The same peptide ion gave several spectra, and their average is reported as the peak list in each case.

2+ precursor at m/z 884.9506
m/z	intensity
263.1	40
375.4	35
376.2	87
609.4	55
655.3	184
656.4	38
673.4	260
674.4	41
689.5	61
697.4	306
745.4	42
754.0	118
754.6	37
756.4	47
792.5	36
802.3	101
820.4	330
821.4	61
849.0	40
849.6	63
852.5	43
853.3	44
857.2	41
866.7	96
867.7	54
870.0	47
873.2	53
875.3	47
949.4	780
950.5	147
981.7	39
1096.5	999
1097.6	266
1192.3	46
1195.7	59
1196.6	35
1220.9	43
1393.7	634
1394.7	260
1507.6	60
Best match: DM(+15.99)IPTVFPYGGSIISR, 0.99
Modified residues: oxidation on M2 | Elemental formula: C80H125N19O24S | Bonds covered: 9 of 15 | Protein: Protein bem46 (bem46, P54069) | Residues: 199-214 | Protein's organism: Schizosaccharomyces pombe | Residues the ladder does not order: D1-M2, P4-T5, G10-I13, S15-R16
Interpreted peaks:
263.1	40	b2
375.4	35	y3
376.2	87	b3
609.4	55	none
655.3	184	b6-H2O
656.4	38	b6-H2O 13C
673.4	260	b6
674.4	41	b6 13C
689.5	61	y7
697.4	306	y13^2
745.4	42	none
754.0	118	y14^2
754.6	37	none
756.4	47	none
792.5	36	a7
802.3	101	b7-H2O
820.4	330	b7
821.4	61	b7 13C
849.0	40	none
849.6	63	none
852.5	43	y8
853.3	44	none
857.2	41	none
866.7	96	none
867.7	54	none
870.0	47	none
873.2	53	none
875.3	47	none
949.4	780	y9
950.5	147	y9 13C
981.7	39	none
1096.5	999	y10
1097.6	266	y10 13C
1192.3	46	none
1195.7	59	y11
1196.6	35	y11 13C
1220.9	43	none
1393.7	634	y13
1394.7	260	none
1507.6	60	b14

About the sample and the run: Species: Schizosaccharomyces pombe. Fragmentation: CID. Fragment tolerance: 0.5 m/z.